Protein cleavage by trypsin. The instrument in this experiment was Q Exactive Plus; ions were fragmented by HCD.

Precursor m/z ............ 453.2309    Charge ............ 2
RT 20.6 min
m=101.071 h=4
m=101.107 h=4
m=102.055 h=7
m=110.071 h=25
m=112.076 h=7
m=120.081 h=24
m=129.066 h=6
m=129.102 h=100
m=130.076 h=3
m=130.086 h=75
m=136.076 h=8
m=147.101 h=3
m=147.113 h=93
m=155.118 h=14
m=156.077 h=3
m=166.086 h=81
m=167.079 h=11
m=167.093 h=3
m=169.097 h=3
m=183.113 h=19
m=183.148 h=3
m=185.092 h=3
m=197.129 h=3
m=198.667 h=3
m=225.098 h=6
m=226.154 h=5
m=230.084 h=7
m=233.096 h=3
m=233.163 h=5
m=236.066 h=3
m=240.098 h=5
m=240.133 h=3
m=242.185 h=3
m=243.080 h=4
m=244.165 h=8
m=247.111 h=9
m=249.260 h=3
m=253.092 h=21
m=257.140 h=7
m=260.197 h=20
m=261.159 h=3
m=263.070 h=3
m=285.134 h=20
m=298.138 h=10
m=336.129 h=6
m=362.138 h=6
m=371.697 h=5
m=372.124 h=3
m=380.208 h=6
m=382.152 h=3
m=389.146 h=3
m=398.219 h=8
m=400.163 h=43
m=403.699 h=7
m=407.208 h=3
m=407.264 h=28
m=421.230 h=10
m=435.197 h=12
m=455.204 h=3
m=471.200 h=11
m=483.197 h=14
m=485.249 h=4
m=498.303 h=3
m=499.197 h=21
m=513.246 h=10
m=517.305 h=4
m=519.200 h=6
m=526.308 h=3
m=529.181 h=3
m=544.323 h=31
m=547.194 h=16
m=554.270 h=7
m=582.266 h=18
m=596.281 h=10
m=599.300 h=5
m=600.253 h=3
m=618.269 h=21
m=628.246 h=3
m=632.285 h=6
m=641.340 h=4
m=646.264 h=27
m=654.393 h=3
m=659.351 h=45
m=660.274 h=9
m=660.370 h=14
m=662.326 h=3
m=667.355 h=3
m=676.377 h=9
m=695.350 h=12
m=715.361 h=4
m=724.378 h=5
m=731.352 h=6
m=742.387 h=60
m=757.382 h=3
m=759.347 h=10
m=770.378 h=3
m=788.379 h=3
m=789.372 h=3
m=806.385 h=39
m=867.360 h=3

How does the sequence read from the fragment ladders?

Converting the precursor at m/z 453.2309 (2+) to neutral mass gives 904.447 Da.

y series, reading in from the C-terminus, initial value water plus a proton (19.018):
y1 147.113: +128.095 = K
y2 260.197: +113.084 = L/I
y3 407.264: +147.067 = F
y4 544.323: +137.059 = H
y5 659.351: +115.028 = D
y6 806.385: +147.034 = M(+15.99)
Last y ion to whole peptide (MH+): 99.07 = V

Here is the b series, read from the N-terminus and starting from a proton (1.007):
b2 247.111: +246.104 = a mass that would fit M(+15.99) + V
b3 362.138: +115.027 = D
b4 499.197: +137.059 = H
b5 646.264: +147.067 = F
b6 759.347: +113.083 = L/I
Step from the last b ion to MH+ less water: 128.10 = K

Answer: the peptide is VM(ox)DHFIK, with calculated mass 904.448 Da. Telling L from I takes more than these masses.

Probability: 99%
Assigned peaks: 147.113 = y1+, 260.197 = y2+, 407.264 = y3+, 544.323 = y4+, 659.351 = y5+, 806.385 = y6+, 403.699 = y6++, 247.111 = b2+, 362.138 = b3+, 499.197 = b4+, 646.264 = b5+, 759.347 = b6+, 129.102 = y1-H2O+, 130.086 = y1-NH3+, 242.185 = y2-H2O+, 641.340 = y5-H2O+, 742.387 = y6-CH4SO+, 788.379 = y6-H2O+, 371.697 = y6-CH4SO++, 183.113 = b2-CH4SO+, 298.138 = b3-CH4SO+, 435.197 = b4-CH4SO+, 582.266 = b5-CH4SO+, 695.350 = b6-CH4SO+, 471.200 = a4+, 618.269 = a5+, 731.352 = a6+, 421.230 = parent-CH4SO++, 398.219 = internal HFI, 400.163 = internal DHF, 513.246 = internal DHFI, 547.194 = internal M(ox)DHF, 101.107 = K immonium, 110.071 = H immonium, 120.081 = F immonium